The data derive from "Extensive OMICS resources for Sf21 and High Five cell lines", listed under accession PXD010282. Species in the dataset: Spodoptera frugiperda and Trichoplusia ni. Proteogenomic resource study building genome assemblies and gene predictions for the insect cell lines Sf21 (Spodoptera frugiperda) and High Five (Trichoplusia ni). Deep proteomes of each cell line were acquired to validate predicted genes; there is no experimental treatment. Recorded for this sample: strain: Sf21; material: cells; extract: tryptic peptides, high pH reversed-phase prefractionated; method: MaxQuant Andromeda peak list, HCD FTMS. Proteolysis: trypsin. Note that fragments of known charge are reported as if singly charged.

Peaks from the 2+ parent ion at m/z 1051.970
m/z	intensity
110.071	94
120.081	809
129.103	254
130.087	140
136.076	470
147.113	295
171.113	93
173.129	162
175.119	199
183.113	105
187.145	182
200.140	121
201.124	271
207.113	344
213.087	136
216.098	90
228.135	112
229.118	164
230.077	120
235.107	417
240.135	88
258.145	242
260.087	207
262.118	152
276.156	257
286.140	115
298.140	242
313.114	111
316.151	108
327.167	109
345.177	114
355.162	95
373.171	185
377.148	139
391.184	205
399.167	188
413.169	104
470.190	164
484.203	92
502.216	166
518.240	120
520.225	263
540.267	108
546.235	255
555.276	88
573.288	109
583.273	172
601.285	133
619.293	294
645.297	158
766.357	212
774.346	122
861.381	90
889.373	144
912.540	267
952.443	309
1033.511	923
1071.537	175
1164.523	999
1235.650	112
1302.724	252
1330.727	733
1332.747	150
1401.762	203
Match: YAFNDTNLPDWFVEDEK, 99%
Modifications: none
Explained intensity: 58%
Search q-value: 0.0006
From protein: Putative rRNA methyltransferase (LOC118266731, A0A2H1VBU3)
Protein positions: 675-691
Observed mass: 2101.925 Da
Order taken from the database: Y1-A2, N4-L8, P9-D10
Labelled peaks: 120.081: F immonium | 129.103: y1-H2O | 130.087: y1-NH3 | 136.076: Y immonium | 147.113: y1 | 200.140: internal NL-CO | 201.124: internal VE-CO | 207.113: a2 | 213.087: internal PD | 216.098: internal TN | 228.135: internal NL | 229.118: internal VE | 230.077: internal ND | 235.107: b2 | 258.145: y2-H2O | 262.118: internal FN | 276.156: y2 | 373.171: y3-H2O | 377.148: internal FND | 391.184: y3 | 399.167: internal PDW | 502.216: y4-H2O | 520.225: y4 | 546.235: internal PDWF | 601.285: y5-H2O | 619.293: y5 | 645.297: internal PDWFV | 766.357: y6 | 774.346: internal PDWFVE | 861.381: y14^2 | 952.443: y7 | 1164.523: y9